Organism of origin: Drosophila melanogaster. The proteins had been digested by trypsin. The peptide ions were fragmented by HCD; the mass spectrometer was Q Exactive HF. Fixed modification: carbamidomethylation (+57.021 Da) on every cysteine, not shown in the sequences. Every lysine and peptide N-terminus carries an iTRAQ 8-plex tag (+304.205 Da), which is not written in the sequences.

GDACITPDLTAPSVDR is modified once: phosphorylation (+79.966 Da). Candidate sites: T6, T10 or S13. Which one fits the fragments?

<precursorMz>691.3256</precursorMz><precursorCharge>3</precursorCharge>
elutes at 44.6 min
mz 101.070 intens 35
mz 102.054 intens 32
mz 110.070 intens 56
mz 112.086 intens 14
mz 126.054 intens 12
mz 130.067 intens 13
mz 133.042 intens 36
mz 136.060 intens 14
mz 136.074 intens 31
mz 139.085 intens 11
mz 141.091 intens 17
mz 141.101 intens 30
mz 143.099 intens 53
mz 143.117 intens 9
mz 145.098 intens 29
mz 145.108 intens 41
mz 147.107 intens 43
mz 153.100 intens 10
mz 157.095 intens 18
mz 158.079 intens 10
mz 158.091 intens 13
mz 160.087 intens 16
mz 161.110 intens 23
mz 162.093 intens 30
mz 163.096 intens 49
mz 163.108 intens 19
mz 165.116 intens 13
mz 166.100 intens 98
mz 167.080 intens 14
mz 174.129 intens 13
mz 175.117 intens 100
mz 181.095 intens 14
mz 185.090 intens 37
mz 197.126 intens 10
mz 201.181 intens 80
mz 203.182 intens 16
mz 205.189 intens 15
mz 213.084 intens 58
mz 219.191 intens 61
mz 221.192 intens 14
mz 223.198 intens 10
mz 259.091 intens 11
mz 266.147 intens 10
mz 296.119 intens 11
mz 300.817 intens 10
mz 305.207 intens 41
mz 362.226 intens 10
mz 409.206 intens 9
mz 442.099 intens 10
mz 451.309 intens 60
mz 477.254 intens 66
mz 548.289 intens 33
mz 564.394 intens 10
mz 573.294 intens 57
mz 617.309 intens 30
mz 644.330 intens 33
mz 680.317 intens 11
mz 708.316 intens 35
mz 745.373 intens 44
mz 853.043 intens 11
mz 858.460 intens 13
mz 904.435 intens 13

It is T6, and not T10, that fits y7 at 745.373 and y8 at 858.460. Compatible with y5 at 573.294, y6 at 644.330 and y7 at 745.373: T6. Not compatible: S13. So it is T6: GDACIT[Phospho]PDLTAPSVDR.

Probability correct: 0.99
Explained peaks: 112.086 immonium R-NH3; 133.042 immonium C(cam); 158.091 y1-NH3; 175.117 y1; 305.207 cleaved tag; 362.226 b1; 477.254 b2; 548.289 b3; 573.294 y5; 644.330 y6; 708.316 b4; 745.373 y7; 858.460 y8; 904.435 b6-H3PO4